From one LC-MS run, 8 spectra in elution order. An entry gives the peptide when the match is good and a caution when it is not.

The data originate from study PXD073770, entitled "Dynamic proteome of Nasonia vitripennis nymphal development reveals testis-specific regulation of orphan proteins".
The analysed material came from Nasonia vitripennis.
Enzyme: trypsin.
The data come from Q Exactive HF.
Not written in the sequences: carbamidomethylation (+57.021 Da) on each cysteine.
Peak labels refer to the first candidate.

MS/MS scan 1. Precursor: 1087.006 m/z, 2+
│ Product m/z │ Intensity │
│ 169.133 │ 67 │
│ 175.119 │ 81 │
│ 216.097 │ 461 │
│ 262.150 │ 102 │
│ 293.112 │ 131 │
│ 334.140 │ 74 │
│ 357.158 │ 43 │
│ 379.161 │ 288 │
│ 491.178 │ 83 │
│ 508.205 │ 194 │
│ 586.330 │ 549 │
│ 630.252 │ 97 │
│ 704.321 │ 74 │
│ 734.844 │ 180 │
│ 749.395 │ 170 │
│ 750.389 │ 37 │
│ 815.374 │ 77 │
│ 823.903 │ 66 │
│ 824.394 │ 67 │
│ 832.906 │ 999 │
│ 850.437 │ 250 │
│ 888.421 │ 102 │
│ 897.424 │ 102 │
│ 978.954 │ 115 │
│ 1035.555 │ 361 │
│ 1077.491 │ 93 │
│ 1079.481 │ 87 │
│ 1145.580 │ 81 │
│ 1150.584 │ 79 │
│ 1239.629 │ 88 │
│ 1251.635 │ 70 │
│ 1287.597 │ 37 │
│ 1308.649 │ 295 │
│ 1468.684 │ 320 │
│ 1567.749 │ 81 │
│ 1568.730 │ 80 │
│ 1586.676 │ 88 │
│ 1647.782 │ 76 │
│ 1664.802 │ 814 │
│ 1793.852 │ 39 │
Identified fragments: y1 (175.119); y2 (262.150); y5 (586.330); y6 (749.395); y7 (850.437); y9 (1035.555); y10 (1150.584); y11 (1251.635); y12 (1308.649); y13 (1468.684); y13^2 (734.844); y14 (1567.749); y15 (1664.802); y15^2 (832.906); y16 (1793.852); y16^2 (897.424); y17^2 (978.954); b2 (216.097); b3 (379.161); b4 (508.205); b6 (704.321); b14 (1586.676); y15-NH3 (1647.782); y15-H2O^2 (823.903); y15-NH3^2 (824.394); y16-H2O^2 (888.421); b4-NH3 (491.178); precursor-H2O^2 (1077.491); int YE (293.112); int PVC (357.158); int PVCGTD (630.252)
Peptide: TNYEPVCGTDGKTYPNLSR with an M+1 precursor - very high
PTMs: only the fixed ones; Monoisotopic mass: 2170.9953 Da; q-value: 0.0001

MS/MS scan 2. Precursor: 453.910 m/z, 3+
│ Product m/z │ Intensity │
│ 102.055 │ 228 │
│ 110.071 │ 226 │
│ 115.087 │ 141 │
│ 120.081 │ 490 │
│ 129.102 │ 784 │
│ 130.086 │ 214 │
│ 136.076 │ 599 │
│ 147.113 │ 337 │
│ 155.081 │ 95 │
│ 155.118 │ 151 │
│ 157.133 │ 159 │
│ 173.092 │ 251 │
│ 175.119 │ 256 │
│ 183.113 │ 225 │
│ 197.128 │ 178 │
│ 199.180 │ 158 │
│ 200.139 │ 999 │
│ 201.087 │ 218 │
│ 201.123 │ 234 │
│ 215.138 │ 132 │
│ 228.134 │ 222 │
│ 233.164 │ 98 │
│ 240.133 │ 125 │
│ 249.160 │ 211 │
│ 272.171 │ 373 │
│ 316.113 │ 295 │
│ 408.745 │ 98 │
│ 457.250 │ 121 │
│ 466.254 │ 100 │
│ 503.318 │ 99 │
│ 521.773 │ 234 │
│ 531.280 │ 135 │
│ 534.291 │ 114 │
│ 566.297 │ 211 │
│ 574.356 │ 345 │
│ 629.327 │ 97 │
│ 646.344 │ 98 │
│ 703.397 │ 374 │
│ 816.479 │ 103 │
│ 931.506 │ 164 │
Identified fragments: y1 (147.113); y4 (503.318); y5 (574.356); y6 (703.397); y7 (816.479); y7^2 (408.745); y8 (931.506); y8^2 (466.254); y10^2 (566.297); b2 (228.134); y1-H2O (129.102); y1-NH3 (130.086); y8-H2O^2 (457.250); y9-H2O^2 (521.773); a2 (200.139); int AED (316.113); Imm-E (102.055)
Peptide: NLAEDIEAEKVK with an M+1 precursor - very high
PTMs: none; Monoisotopic mass: 1357.7089 Da; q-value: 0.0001

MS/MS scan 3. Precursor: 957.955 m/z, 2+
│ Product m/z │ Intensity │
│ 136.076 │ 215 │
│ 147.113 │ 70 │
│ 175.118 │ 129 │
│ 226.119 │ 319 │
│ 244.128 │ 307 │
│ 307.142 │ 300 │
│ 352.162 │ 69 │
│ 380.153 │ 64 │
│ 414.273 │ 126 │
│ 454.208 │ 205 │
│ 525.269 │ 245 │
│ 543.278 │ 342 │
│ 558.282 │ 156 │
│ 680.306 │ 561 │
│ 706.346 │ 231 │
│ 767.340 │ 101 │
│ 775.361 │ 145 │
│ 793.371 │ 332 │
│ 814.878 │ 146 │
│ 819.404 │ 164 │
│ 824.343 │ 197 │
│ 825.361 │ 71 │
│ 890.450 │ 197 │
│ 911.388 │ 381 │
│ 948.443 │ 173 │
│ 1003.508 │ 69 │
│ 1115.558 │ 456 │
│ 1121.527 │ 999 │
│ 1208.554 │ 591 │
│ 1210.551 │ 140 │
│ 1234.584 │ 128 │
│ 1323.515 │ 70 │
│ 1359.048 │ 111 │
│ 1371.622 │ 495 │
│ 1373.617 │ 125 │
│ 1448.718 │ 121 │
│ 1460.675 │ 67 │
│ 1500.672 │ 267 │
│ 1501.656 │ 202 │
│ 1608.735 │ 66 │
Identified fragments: y1 (147.113); y2 (307.142); y3 (454.208); y5 (680.306); y6 (767.340); y8 (911.388); y10 (1121.527); y11 (1208.554); y12 (1371.622); y13 (1500.672); y14^2 (814.878); b5 (543.278); b6 (706.346); b7 (793.371); b9 (1003.508); b12 (1234.584); b14 (1460.675); b5-H2O (525.269); b7-H2O (775.361); precursor-H2O^2 (948.443); int DK (244.128); Imm-Y (136.076)
Peptide: GLDKEYSPISGSPEFCK with an M+1 precursor - very high
PTMs: only the fixed ones; Monoisotopic mass: 1912.8877 Da; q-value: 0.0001

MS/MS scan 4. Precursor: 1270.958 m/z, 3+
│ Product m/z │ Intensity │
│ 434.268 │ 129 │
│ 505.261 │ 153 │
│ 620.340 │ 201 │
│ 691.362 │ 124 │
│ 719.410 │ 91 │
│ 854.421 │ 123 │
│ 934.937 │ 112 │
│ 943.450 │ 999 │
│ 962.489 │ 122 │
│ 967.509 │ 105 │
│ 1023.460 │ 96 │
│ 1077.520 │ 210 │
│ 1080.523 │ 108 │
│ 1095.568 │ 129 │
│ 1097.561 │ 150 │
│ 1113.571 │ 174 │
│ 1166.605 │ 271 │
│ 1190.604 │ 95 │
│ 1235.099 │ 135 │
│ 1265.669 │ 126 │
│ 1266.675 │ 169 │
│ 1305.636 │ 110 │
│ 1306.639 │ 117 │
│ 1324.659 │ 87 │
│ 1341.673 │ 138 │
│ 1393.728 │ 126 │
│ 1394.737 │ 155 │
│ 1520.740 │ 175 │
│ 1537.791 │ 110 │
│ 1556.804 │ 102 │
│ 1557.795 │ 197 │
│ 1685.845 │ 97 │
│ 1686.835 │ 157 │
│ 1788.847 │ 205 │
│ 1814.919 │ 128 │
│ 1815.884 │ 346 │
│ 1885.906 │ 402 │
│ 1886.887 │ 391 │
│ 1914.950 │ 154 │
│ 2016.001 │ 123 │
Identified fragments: y4 (434.268); y5 (620.340); y6 (719.410); y8 (962.489); y9 (1077.520); y10 (1190.604); y11 (1305.636); y13 (1520.740); y16 (1788.847); y17 (1885.906); y17^2 (943.450); y18^2 (1023.460); y22^2 (1235.099); b12 (1097.561); b14 (1341.673); b16 (1537.791); y17-NH3^2 (934.937); b12-NH3 (1080.523); b14-NH3 (1324.659); y11 M+1 (1306.639)
Peptide: SNGLGPVLSGNTPFPVINCPPGNSQDIDQDVWSSLK with an M+1 precursor - high
PTMs: only the fixed ones; Monoisotopic mass: 3808.8367 Da; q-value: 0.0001

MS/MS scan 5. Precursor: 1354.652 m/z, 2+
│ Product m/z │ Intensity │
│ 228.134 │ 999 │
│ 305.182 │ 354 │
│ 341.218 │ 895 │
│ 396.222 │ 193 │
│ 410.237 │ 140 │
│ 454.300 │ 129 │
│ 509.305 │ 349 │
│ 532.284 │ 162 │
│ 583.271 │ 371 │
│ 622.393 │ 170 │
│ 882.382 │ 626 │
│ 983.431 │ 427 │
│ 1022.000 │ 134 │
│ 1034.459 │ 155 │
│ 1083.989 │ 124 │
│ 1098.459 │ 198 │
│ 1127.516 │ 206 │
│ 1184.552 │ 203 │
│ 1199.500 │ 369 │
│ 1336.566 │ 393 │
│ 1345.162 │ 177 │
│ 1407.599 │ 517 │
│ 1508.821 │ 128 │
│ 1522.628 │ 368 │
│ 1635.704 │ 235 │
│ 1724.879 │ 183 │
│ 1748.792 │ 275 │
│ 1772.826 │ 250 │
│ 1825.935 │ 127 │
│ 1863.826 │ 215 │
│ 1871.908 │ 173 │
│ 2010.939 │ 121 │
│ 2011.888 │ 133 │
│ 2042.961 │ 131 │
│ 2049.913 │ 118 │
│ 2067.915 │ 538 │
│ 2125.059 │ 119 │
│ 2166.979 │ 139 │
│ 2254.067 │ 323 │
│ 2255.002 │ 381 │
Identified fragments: y3 (305.182); y5 (583.271); y8 (882.382); y9 (983.431); y10 (1098.459); y11 (1199.500); y12 (1336.566); y13 (1407.599); y14 (1522.628); y15 (1635.704); y16 (1748.792); y17 (1863.826); y19 (2067.915); y19^2 (1034.459); y20 (2166.979); y20^2 (1083.989); y21^2 (1127.516); b2 (228.134); b3 (341.218); b4 (454.300); b14 (1508.821); b16 (1724.879); b17 (1825.935); b20 (2125.059); y19-H2O (2049.913); b6-H2O (622.393); precursor-H2O^2 (1345.162)
Peptide: INIISVGFDLLDAHTDTPSDYDSAK with an M+1 precursor - very high
PTMs: none; Monoisotopic mass: 2706.3025 Da; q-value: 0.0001

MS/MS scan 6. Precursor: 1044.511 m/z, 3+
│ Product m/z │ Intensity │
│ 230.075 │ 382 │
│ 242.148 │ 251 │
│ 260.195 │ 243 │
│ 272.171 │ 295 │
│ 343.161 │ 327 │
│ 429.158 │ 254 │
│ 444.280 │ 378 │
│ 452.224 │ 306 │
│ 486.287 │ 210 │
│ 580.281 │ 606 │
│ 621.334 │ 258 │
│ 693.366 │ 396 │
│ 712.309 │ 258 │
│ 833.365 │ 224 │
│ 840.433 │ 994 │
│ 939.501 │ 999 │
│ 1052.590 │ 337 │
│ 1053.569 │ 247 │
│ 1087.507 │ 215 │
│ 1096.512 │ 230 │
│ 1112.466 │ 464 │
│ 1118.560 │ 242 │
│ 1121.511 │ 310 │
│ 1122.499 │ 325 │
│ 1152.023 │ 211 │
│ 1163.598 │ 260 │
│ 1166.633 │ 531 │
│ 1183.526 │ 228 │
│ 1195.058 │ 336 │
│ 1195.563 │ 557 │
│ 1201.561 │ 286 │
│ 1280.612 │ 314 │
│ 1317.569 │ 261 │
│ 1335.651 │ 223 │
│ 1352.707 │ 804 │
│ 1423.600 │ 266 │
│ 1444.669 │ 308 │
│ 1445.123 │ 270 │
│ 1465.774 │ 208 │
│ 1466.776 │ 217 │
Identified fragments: y3 (452.224); y4 (580.281); y5 (693.366); y6 (840.433); y7 (939.501); y8 (1052.590); y9 (1166.633); y10 (1352.707); b6 (621.334); b10 (1112.466); b13 (1423.600); b13^2 (712.309); b15^2 (833.365); b19^2 (1096.512); b19-H2O^2 (1087.507); int IQ (242.148)
Peptide: EAAHLVNM(+15.99)DDPDVLEIWNLVFIQYNR with an M+1 precursor - high
PTMs: oxidation on M8; Monoisotopic mass: 3129.5230 Da; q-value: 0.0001

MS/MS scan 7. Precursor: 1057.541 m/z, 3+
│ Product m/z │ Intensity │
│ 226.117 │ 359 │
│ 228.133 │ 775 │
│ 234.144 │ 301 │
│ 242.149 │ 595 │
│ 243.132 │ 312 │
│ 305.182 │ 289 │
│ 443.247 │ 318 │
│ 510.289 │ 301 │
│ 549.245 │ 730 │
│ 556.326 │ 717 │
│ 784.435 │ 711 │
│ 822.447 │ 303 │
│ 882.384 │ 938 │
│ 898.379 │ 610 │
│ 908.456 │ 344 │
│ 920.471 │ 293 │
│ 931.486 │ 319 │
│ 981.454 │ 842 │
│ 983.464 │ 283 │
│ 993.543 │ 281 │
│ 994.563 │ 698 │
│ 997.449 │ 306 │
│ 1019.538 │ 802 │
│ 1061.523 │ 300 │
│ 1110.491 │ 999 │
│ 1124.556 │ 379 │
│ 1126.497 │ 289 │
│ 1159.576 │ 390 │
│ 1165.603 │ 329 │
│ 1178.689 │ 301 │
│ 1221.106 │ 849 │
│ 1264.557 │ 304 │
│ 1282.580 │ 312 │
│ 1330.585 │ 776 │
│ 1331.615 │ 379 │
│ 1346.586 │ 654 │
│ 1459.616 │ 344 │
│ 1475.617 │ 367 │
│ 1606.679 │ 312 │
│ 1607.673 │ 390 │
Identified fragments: y2 (234.144); y3 (305.182); y5 (549.245); y8 (882.384); y9 (981.454); y10 (1110.491); y12 (1330.585); y13 (1459.616); y14 (1606.679); b5 (556.326); b7 (784.435); b9 (994.563); b11 (1178.689); int LQ (242.149); int EI (243.132); y14 M+1 (1607.673)
Peptide: VLITEIDPIIALQAAM(+15.99)EGYEVTTMDEASK with an M+3 precursor - moderate or VLITEIDPIIALQAAMEGYEVTTM(+15.99)DEASK with an M+3 precursor - very low
Too few site-determining ions to place the modification firmly.

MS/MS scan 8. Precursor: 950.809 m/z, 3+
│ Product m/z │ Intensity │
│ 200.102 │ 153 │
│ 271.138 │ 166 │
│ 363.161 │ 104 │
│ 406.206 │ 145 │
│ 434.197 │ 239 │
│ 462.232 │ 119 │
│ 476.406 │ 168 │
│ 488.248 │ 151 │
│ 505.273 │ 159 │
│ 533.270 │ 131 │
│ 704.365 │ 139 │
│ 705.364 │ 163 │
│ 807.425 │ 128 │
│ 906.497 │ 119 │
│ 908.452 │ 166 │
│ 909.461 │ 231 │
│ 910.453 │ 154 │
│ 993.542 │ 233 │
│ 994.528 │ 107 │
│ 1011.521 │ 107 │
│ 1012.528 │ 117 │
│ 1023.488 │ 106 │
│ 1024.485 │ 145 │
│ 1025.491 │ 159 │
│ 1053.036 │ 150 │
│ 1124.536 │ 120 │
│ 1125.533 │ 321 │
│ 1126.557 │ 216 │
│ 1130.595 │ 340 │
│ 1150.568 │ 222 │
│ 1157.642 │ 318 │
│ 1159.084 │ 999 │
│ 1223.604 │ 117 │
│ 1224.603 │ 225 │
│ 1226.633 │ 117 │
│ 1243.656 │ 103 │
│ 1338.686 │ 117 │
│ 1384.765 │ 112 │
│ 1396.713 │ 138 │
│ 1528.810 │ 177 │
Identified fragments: y6 (807.425); y7 (906.497); y8 (993.542); y9 (1130.595); y10 (1243.656); y13 (1528.810); y18^2 (1053.036); y20^2 (1159.084); b3 (200.102); b4 (271.138); b5 (434.197); b6 (533.270); y10-NH3 (1226.633); y20-NH3^2 (1150.568); a5 (406.206); a6 (505.273)
Peptide: AAGAYVPDSFDNLGDLIHSVYEQLVR with an M+1 precursor - high
PTMs: none; Monoisotopic mass: 2848.4032 Da; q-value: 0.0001